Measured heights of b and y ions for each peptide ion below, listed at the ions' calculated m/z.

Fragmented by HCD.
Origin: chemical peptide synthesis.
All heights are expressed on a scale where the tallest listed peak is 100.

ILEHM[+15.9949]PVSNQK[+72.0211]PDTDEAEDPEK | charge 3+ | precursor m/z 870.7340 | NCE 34
(147.113,14) "y1+" / (373.208,50) "y3+" / (488.235,16) "y4+" / (493.277,8) "b4+" / (623.260,17) "y11++" /
(640.312,33) "b5+" / (688.315,11) "y6+" / (817.357,12) "y7+" / (836.433,16) "b7+" / (1033.432,18) "y9+" /
(1037.508,10) "b9+" / (1148.459,14) "y10+" / (1165.567,17) "b10+" / (1245.512,100) "y11+"

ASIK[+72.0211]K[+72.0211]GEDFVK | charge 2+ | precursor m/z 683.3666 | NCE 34
(147.113,21) "y1+" / (159.076,8) "b2+" / (246.181,13) "y2+" / (272.160,8) "b3+" / (393.250,16) "y3+" /
(447.732,2) "y7++" / (472.277,13) "b4+" / (508.277,14) "y4+" / (547.790,30) "y8++" / (604.332,6) "y9++" /
(637.319,7) "y5+" / (672.393,2) "b5+" / (694.341,92) "y6+" / (894.457,100) "y7+" / (973.484,2) "b8+" /
(1094.573,70) "y8+" / (1120.552,1) "b9+" / (1207.657,12) "y9+" / (1294.689,1) "y10+"

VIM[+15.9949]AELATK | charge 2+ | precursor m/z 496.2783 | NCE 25
(147.113,3) "y1+" / (213.160,37) "b2+" / (248.160,4) "y2+" / (319.198,4) "y3+" / (360.195,12) "b3+" /
(390.202,19) "y7++" / (431.232,2) "b4+" / (432.282,4) "y4+" / (446.744,40) "y8++" / (560.275,2) "b5+" /
(561.324,5) "y5+" / (632.361,28) "y6+" / (779.397,100) "y7+" / (892.481,6) "y8+"

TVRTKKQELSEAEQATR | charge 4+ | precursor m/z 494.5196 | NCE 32
(175.119,22) "y1+" / (201.123,4) "b2+" / (238.135,5) "y4++" / (276.167,33) "y2+" / (302.656,2) "y5++" /
(347.204,84) "y3+" / (357.224,3) "b3+" / (362.221,1) "b9+++" / (391.231,2) "b10+++" / (434.245,10) "b11+++" /
(457.925,9) "b12+++" / (475.262,98) "y4+" / (486.285,6) "b8++" / (500.939,5) "b13+++" / (542.827,21) "b9++" /
(586.343,22) "b10++" / (604.305,24) "y5+" / (650.865,70) "b11++" / (675.342,8) "y6+" / (686.383,100) "b12++" /
(714.462,3) "b6+" / (750.904,40) "b13++" / (814.934,2) "b14++" / (971.563,2) "b8+" / (1084.647,2) "b9+"

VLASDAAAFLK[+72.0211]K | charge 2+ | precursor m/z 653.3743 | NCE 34
(147.113,36) "y1+" / (213.160,100) "b2+" / (284.197,10) "b3+" / (347.229,40) "y2+" / (460.313,23) "y3+" /
(486.256,6) "b5+" / (607.381,20) "y4+" / (678.419,29) "y5+" / (749.456,19) "y6+" / (820.493,21) "y7+" /
(846.436,5) "b9+" / (935.520,23) "y8+" / (1022.552,36) "y9+" / (1093.589,77) "y10+" / (1206.673,9) "y11+"

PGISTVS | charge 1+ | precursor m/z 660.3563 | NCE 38
(155.081,100) "b2+" / (205.118,11) "y2+" / (268.166,90) "b3+" / (355.198,47) "b4+" / (456.245,29) "b5+" /
(506.282,1) "y5+" / (555.314,14) "b6+"

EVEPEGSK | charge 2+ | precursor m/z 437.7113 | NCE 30
(147.113,9) "y1+" / (229.118,9) "b2+" / (234.145,5) "y2+" / (259.134,22) "y5++" / (291.166,33) "y3+" /
(420.209,10) "y4+" / (517.262,100) "y5+" / (646.304,22) "y6+" / (745.373,2) "y7+"

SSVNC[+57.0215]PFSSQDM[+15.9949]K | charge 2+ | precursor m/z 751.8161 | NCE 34
(147.113,32) "y1+" / (175.071,28) "b2+" / (274.140,9) "b3+" / (294.148,27) "y2+" / (388.183,22) "b4+" /
(624.266,20) "y5+" / (711.298,38) "y6+" / (858.366,12) "y7+" / (955.419,100) "y8+"

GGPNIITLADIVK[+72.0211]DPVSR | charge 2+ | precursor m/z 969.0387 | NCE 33
(175.119,7) "y1+" / (212.103,25) "b3+" / (262.151,4) "y2+" / (326.146,16) "b4+" / (361.219,1) "y3+" /
(439.230,31) "b5+" / (458.272,100) "y4+" / (552.314,13) "b6+" / (573.299,11) "y5+" / (653.362,6) "b7+" /
(766.446,4) "b8+" / (773.415,14) "y6+" / (837.483,2) "b9+" / (838.467,1) "b16++" / (872.484,19) "y7+" /
(952.510,1) "b10+" / (985.568,22) "y8+" / (1065.594,1) "b11+" / (1100.595,29) "y9+" / (1164.662,1) "b12+" /
(1171.632,49) "y10+" / (1284.716,26) "y11+" / (1385.763,67) "y12+" / (1498.848,48) "y13+" / (1611.932,3) "y14+"